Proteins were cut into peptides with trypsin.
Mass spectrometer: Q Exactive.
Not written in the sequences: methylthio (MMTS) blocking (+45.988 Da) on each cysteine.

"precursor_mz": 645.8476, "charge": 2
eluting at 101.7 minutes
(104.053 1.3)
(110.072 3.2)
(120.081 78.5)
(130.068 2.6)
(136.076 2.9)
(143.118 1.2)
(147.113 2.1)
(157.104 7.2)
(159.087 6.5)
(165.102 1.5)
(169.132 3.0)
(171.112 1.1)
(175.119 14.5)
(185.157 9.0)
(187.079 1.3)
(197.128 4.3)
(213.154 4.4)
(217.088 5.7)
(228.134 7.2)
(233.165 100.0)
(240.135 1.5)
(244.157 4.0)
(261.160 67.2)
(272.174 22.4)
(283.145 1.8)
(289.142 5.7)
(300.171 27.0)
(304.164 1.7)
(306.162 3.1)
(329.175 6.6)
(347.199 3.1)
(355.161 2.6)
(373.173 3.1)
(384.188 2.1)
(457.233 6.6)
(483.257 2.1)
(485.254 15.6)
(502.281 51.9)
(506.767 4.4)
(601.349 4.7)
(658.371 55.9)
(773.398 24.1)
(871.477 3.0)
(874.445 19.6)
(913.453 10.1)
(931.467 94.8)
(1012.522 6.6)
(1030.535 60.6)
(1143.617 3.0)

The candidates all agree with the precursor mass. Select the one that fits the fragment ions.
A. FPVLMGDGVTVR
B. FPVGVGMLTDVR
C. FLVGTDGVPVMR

(C)
Totals of matched b and y ions: 2 for A, 2 for B and 11 for C.

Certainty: confident
Annotated peaks: {"104.053": "M immonium", "120.081": "F immonium", "169.132": "int(VP-28)", "175.119": "y1", "197.128": "int(VP)", "233.165": "a2", "261.160": "b2", "306.162": "y2", "373.173": "int(VGTD)", "457.233": "y9-18^2", "485.254": "y4-17", "502.281": "y4", "506.767": "y10-18^2", "601.349": "y5", "658.371": "y6", "773.398": "y7", "874.445": "y8", "913.453": "y9-18", "931.467": "y9", "1012.522": "y10-18", "1030.535": "y10", "1143.617": "y11"}